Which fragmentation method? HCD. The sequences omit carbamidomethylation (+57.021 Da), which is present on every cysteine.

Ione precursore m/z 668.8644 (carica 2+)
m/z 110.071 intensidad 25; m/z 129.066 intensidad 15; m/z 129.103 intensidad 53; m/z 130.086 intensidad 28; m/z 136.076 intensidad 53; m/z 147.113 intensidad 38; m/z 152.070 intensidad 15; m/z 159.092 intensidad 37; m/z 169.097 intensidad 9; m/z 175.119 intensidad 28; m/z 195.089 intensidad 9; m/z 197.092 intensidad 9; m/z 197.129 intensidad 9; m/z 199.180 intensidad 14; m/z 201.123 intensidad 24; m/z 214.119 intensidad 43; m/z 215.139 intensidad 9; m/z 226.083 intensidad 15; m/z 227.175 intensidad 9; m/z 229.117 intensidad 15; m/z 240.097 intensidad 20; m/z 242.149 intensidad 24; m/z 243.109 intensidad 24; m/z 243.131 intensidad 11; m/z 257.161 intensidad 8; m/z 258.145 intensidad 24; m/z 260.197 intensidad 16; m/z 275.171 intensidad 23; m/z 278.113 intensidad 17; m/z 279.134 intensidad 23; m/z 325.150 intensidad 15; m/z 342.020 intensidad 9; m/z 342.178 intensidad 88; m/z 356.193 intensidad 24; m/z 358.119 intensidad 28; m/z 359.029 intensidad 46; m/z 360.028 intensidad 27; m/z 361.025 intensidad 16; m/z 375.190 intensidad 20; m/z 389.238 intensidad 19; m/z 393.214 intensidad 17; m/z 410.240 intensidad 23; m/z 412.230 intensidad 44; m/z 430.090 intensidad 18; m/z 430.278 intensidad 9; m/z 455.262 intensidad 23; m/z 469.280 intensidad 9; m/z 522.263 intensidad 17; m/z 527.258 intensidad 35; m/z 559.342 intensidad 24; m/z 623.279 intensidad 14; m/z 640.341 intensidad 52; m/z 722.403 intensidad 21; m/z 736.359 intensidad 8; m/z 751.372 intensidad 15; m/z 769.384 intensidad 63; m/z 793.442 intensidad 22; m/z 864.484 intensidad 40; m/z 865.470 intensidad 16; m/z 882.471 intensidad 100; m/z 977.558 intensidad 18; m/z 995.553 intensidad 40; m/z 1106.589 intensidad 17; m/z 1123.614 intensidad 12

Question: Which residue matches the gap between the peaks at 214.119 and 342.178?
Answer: Spacing 128.059 -> glutamine (Q), residue mass 128.059.

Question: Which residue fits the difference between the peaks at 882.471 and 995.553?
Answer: Taking the difference yields 113.082, in agreement with leucine or isoleucine (L/I), residue mass 113.084.

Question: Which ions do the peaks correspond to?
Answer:
ion	m/z
y1 +K	147.113
y2 +Q	275.171
y3 +H	412.230
y4 +D	527.258
y5 +L	640.341
y6 +E	769.384
y7 +L	882.471
y8 +L	995.553
y9 +Q	1123.614
b2 +VN	214.119
b3 +Q	342.178
b4 +L	455.262
y1-H2O	129.103
y1-NH3	130.086
y2-H2O	257.161
y2-NH3	258.145
y6-H2O	751.372
y9-NH3	1106.589
b2-NH3	197.092
b3-NH3	325.150
b7-NH3	793.442
internal-LL-CO	199.180
internal-LD-CO	201.123
internal-LL	227.175
internal-LD	229.117
internal-QL	242.149
internal-NQ	243.109
internal-NQL	356.193
internal-NQLL	469.280
H immonium	110.071

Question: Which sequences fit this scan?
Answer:
1. VNQLLELDHQK [confident, 99%]

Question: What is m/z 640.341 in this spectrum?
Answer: The ion observed at m/z 640.341 is y5. It represents the last 5 residues (LDHQK), charge 1+.

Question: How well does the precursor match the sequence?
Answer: By calculation the m/z is 668.8646, which means an error of -0.3 ppm.

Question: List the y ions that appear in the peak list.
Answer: y1, y2, y3, y4, y5, y6, y7, y8 and y9.